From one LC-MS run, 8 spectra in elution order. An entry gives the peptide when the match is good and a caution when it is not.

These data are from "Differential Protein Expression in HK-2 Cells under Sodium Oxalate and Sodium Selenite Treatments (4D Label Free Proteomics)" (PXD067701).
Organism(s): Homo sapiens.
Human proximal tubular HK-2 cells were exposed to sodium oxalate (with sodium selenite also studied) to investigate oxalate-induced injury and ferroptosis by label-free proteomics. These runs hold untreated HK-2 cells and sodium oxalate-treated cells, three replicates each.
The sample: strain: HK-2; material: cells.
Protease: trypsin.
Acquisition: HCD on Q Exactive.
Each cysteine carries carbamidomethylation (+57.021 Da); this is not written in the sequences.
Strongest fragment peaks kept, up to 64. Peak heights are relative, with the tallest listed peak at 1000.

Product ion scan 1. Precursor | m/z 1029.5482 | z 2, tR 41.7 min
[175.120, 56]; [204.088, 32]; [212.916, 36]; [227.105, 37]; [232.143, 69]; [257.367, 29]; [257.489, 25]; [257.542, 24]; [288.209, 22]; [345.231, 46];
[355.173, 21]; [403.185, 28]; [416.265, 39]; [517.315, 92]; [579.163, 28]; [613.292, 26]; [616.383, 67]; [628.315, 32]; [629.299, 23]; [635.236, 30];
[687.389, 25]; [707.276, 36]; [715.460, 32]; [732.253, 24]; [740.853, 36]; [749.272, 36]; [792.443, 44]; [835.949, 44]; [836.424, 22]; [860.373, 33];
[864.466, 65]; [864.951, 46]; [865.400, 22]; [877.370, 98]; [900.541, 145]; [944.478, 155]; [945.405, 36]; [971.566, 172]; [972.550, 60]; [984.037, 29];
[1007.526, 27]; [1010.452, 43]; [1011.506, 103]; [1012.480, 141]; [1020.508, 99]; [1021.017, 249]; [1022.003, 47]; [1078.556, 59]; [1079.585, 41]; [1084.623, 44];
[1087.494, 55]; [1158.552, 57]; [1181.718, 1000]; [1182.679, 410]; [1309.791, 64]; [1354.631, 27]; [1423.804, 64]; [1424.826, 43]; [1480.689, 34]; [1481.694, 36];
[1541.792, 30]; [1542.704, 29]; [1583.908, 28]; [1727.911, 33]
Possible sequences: {"GLCGSCNKPIAGQVVTALGR": 0.99}
Calculated monoisotopic mass: 2057.0510 Da
Annotation:
ion	m/z
y1	175.120
y2	232.143
y3	345.231
y4	416.265
y5	517.315
y6	616.383
y7	715.460
y9	900.541
y10	971.566
y12	1181.718
y13	1309.791
y15	1583.908
y15++	792.443
y16++	835.949
y17	1727.911
y17++	864.466
y18++	944.478
b6	635.236
b7	749.272
b8	877.370
b10	1087.494
b11	1158.552
b15	1541.792
b7-NH3	732.253
p-H2O++	1020.508
p-NH3++	1021.017

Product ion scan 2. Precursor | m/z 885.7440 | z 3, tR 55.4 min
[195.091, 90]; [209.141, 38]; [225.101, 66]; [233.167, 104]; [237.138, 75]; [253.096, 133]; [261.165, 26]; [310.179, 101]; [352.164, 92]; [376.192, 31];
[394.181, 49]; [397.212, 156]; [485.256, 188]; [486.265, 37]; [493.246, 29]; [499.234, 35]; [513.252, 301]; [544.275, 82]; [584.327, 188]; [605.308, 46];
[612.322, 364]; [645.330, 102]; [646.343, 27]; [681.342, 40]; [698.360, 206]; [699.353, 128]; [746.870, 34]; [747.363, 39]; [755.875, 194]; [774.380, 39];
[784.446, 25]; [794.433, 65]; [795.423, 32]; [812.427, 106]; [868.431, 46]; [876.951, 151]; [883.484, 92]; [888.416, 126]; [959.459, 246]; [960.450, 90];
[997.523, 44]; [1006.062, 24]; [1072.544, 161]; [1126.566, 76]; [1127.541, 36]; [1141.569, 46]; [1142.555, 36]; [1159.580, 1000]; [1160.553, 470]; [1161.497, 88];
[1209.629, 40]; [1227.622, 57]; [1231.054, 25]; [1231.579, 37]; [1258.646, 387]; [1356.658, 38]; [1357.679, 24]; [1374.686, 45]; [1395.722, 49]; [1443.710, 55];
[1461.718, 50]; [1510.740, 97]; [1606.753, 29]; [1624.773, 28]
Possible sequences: {"GHSGAVMELHYNTDGSMLFSASTDK": 0.60, "anything else": 0.40}
Annotation:
ion	m/z
y8	868.431
y23++	1231.054
b2	195.091

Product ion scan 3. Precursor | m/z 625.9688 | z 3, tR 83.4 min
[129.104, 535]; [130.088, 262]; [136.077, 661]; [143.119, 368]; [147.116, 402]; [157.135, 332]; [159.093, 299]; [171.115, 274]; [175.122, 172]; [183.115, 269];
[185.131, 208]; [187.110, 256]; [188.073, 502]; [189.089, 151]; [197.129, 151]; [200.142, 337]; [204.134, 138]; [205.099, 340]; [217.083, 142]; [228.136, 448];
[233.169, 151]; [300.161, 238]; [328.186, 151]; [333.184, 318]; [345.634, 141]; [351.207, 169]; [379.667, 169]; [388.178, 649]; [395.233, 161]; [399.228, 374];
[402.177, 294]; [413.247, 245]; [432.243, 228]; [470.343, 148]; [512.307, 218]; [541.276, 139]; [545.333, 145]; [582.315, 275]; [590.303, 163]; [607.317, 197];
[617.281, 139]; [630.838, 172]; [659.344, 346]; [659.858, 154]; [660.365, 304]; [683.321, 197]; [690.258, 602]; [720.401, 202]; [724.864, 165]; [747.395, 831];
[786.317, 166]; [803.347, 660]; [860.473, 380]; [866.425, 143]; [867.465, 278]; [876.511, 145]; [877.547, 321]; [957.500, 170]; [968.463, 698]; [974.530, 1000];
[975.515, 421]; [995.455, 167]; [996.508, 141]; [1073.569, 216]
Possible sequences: {"AIYDFEAAEDNELTFK": 0.90}
Calculated monoisotopic mass: 1874.8574 Da
Annotation:
ion	m/z
y1	147.116
y3	395.233
y7	866.425
y8	995.455
b2	185.131
y1-H2O	129.104
y1-NH3	130.088
a2	157.135
immonium Y	136.077

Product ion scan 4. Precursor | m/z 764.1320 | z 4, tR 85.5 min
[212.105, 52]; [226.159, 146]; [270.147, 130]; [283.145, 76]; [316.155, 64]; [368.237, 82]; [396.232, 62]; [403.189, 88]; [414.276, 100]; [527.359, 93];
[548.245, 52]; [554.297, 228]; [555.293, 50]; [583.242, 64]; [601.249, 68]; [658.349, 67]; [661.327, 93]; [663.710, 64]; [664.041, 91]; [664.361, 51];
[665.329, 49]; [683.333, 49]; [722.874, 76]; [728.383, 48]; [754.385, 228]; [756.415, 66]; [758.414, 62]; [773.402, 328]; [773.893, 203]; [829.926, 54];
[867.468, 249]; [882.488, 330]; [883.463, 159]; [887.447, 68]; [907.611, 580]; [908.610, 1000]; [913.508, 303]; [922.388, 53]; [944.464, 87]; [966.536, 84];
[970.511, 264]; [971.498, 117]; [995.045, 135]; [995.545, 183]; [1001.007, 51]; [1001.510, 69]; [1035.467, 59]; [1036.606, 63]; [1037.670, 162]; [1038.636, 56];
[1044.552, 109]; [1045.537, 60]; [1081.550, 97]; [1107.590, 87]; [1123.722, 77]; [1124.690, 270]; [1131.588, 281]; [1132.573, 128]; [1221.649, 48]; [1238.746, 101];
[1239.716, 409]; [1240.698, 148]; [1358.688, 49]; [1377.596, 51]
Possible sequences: {"EEMQDAHVILNDITEECRPPSSLITR": 0.90}
Calculated monoisotopic mass: 3052.4594 Da
Annotation:
ion	m/z
y11++	658.349
y12++	722.874
y13++	773.402
y14++	829.926
y15++	887.447
y16++	944.464
y17++	1001.007
y7-NH3	756.415
b8-H2O	922.388
b9-H2O	1035.467
b12-H2O	1377.596
y17++ isotope	1001.510

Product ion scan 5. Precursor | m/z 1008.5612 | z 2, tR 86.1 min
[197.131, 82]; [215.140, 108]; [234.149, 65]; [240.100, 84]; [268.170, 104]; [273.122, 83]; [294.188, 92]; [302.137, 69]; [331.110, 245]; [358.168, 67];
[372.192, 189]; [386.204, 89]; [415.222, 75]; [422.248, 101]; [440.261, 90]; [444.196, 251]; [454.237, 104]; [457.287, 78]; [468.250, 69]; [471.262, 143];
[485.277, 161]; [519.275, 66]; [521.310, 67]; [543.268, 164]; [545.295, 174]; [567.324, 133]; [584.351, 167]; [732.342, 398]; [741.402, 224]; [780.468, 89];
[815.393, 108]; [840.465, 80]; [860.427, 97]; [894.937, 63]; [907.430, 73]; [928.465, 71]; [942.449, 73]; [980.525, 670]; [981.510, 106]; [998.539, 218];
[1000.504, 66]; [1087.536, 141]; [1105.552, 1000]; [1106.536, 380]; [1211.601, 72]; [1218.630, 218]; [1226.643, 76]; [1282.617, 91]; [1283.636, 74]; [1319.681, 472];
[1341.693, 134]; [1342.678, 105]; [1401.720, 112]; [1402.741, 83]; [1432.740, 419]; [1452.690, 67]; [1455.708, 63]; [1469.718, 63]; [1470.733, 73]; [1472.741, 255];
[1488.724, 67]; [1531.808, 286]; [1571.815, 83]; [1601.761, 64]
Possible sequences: {"ITGNVVITLPTSTAELDGSK": 0.99}
Calculated monoisotopic mass: 2015.0787 Da
Annotation:
ion	m/z
y2	234.149
y5	519.275
y9	907.430
y11	1105.552
y12	1218.630
y13	1319.681
y14	1432.740
y15	1531.808
b2	215.140
b4	386.204
b5	485.277
b6	584.351
y11-H2O	1087.536
b2-H2O	197.131
b5-NH3	468.250
b6-NH3	567.324
b8-H2O	780.468
int. TGN	273.122
int. TAE	302.137
int. TGNV	372.192
int. TAEL	415.222

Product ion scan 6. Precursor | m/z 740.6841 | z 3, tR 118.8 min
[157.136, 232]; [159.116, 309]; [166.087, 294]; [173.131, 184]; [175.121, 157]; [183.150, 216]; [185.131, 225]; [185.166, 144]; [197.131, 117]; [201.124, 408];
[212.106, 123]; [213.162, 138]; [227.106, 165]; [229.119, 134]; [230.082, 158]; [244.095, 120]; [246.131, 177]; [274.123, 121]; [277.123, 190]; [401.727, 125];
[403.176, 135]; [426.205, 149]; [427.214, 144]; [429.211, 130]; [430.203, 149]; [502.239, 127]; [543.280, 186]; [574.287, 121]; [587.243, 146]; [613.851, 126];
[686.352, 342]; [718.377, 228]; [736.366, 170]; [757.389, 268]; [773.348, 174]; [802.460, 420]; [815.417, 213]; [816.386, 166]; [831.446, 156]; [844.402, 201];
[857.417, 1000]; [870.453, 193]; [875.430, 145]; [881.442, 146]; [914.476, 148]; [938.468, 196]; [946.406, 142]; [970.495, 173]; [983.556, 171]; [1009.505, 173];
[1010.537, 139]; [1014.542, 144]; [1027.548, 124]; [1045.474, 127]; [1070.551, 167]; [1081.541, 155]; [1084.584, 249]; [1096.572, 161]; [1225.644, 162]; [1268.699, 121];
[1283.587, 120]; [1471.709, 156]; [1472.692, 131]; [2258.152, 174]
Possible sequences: {"SVCLECPEFQIPWFHDR": 0.90}
Calculated monoisotopic mass: 2218.9928 Da
Annotation:
ion	m/z
y1	175.121
y3	427.214
y4	574.287
y6	857.417
y6++	429.211
y7	970.495
y11	1471.709
y11++	736.366
y12++	816.386
y8-NH3	1081.541
a2	159.116

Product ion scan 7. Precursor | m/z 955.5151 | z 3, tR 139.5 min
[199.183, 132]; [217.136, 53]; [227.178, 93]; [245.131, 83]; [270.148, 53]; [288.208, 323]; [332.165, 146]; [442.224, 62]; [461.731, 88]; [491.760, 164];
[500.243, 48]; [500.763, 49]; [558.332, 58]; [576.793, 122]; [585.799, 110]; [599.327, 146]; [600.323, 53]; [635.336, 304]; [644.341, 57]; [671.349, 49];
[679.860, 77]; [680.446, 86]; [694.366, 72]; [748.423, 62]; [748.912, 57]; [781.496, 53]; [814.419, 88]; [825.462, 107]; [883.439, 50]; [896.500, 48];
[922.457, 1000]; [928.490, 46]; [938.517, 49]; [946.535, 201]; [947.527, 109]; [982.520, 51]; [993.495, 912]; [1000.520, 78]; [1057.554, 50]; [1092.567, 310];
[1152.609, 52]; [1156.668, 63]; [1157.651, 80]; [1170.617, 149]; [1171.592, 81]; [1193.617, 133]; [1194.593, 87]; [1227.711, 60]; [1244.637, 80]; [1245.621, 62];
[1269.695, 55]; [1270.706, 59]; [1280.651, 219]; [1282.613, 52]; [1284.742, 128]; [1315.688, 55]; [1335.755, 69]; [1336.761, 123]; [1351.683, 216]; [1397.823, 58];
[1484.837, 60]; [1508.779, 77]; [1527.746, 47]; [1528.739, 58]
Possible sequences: {"LIPFSPAVNTSVSTVASTVAPMYAGDLR": 0.90}
Calculated monoisotopic mass: 2863.4790 Da
Annotation:
ion	m/z
y2	288.208
y6	694.366
y8	922.457
y8++	461.731
y9	993.495
y10	1092.567
y11	1193.617
y12	1280.651
y13	1351.683
b2	227.178
b5	558.332
a2	199.183
int. PF-CO	217.136
int. PF	245.131
int. PFS	332.165
int. PFSPAV	599.327

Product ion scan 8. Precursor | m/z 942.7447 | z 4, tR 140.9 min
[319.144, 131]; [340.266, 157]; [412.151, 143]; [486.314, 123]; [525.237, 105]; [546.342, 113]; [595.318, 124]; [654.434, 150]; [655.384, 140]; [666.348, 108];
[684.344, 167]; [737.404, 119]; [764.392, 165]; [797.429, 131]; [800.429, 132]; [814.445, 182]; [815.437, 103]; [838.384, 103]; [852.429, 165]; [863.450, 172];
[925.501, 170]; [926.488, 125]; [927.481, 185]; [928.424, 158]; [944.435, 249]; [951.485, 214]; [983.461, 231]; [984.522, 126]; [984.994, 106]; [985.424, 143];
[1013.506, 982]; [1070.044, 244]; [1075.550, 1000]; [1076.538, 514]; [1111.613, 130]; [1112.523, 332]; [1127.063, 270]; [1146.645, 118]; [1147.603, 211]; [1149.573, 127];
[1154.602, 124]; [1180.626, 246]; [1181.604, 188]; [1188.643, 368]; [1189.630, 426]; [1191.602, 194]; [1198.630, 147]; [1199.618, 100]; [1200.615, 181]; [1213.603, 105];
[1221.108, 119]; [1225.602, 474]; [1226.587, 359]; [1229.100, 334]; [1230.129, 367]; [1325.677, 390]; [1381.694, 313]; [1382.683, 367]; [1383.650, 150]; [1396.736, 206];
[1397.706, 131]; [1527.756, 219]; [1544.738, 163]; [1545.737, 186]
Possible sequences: {"VLVQTLCEPASIGFNIGDVQVMAHLPDVCVNLMK": 0.90}
Calculated monoisotopic mass: 3766.8919 Da
Annotation:
ion	m/z
y6	764.392
y7	863.450
y11	1325.677
y13	1527.756
y16++	927.481
y17++	984.994
y18++	1013.506
y19++	1070.044
y20++	1127.063
y21++	1200.615
y22++	1229.100
y29+++	1076.538
b7	814.445
b11	1198.630
y21-H2O++	1191.602
b7-NH3	797.429
b11-H2O	1180.626
b11-NH3	1181.604
int. GFN	319.144